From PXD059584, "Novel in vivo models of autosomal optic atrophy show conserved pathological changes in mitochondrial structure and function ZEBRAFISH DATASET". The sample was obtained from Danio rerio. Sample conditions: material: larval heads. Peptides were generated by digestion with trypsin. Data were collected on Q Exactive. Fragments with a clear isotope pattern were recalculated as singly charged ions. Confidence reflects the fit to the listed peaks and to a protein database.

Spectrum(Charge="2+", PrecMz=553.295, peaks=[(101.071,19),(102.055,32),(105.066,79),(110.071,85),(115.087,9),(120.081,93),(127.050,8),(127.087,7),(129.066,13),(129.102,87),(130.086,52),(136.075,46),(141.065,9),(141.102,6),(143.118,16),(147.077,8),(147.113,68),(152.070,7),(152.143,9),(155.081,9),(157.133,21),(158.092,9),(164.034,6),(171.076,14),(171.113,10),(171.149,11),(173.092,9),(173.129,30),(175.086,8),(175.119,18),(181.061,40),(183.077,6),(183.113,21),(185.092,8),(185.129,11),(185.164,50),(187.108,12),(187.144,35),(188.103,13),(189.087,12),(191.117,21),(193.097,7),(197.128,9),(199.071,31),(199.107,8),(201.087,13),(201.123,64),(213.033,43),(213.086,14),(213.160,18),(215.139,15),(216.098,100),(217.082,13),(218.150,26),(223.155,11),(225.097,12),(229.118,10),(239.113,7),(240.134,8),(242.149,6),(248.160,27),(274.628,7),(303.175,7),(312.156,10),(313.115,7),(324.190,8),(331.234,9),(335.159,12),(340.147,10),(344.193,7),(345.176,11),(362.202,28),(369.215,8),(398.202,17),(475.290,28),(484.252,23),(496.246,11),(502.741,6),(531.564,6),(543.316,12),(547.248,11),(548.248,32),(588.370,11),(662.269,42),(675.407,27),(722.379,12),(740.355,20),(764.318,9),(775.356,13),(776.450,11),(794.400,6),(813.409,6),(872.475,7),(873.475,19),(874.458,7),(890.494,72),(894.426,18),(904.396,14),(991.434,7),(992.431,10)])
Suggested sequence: SQNTSLINTK, tentative; alternatively SQNTSLLNTK, tentative
The sequence fits with Ile and with Leu.
Neutral mass: 1104.575 Da
Assignments, taking the likeliest candidate: 101.07 [imm. Q] | 129.10 [y1-H2O] | 130.09 [y1-NH3] | 147.11 [y1] | 188.10 [a2] | 199.07 [b2-NH3] | 216.10 [b2] | 248.16 [y2] | 313.12 [b3-NH3] | 344.19 [y3-H2O] | 345.18 [y3-NH3] | 362.20 [y3] | 475.29 [y4] | 588.37 [y5] | 675.41 [y6] | 776.45 [y7] | 872.48 [y8-H2O] | 873.48 [y8-NH3] | 890.49 [y8]